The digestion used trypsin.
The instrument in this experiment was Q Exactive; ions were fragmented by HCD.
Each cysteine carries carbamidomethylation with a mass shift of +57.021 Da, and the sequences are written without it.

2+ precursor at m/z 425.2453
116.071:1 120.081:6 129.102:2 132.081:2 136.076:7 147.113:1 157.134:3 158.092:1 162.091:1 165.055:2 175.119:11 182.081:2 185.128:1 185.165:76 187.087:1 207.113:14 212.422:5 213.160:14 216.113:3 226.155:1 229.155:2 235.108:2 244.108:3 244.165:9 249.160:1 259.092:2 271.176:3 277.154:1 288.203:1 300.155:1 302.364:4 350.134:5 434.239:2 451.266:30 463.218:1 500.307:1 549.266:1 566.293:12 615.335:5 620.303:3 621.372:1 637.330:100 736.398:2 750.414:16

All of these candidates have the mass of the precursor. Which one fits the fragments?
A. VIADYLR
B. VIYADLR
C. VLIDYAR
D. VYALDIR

A
Count of matched b and y ions: 7 for A, 5 for B, 4 for C and 3 for D.

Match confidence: 99%
Matched peaks:
immonium Y	136.08
int IA-28	157.13
y(1)-17	158.09
y(1)	175.12
int IA	185.13
a(2)	185.17
b(2)	213.16
int YL-28	249.16
y(2)-17	271.18
int YL	277.15
y(2)	288.20
int IAD	300.16
int ADY	350.13
y(3)-17	434.24
y(3)	451.27
int IADY	463.22
y(4)-17	549.27
y(4)	566.29
y(5)-17	620.30
y(5)	637.33
y(6)	750.41